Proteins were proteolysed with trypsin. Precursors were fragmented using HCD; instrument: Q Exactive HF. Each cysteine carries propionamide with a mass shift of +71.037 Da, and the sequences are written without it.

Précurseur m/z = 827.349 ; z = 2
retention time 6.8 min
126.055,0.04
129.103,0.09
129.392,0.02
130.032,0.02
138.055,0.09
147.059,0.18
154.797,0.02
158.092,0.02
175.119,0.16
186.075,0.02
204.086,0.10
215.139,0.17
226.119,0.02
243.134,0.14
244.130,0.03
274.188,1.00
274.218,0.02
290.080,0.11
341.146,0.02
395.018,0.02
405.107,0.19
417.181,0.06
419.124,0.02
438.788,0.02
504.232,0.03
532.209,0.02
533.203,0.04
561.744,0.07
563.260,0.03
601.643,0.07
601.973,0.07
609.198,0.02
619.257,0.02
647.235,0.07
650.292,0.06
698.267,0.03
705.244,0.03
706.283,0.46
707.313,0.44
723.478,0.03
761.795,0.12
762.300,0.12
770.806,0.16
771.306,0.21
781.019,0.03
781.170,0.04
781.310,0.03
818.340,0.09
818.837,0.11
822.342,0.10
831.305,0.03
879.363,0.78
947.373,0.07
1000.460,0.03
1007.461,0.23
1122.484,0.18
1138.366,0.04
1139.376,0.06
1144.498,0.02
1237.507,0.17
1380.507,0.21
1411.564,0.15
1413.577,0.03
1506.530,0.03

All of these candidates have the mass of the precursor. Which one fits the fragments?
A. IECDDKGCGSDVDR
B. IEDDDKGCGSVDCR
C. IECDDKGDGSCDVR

C fits best. Matched b and y ions per candidate: 16 for A, 9 for B and 22 for C.

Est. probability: 99%
Matched peaks:
158.092: y1-17
175.119: y1
215.139: a2
243.134: b2
244.130: internal-DK
274.188: y2
290.080: internal-CD
405.107: internal-CDD
417.181: b3
419.124: internal-ECD
504.232: y9^2
532.209: b4
533.203: internal-CDDK
561.744: y10^2
563.260: y4
619.257: y11^2
647.235: b5
650.292: y5
706.283: y12^2
707.313: y6
761.795: y13-18^2
762.300: y13-17^2
770.806: y13^2
771.306: y13^2 13C
818.340: p-18^2
818.837: p-17^2
822.342: y7
879.363: y8
947.373: b8
1007.461: y9
1122.484: y10
1237.507: y11
1380.507: b12
1411.564: y12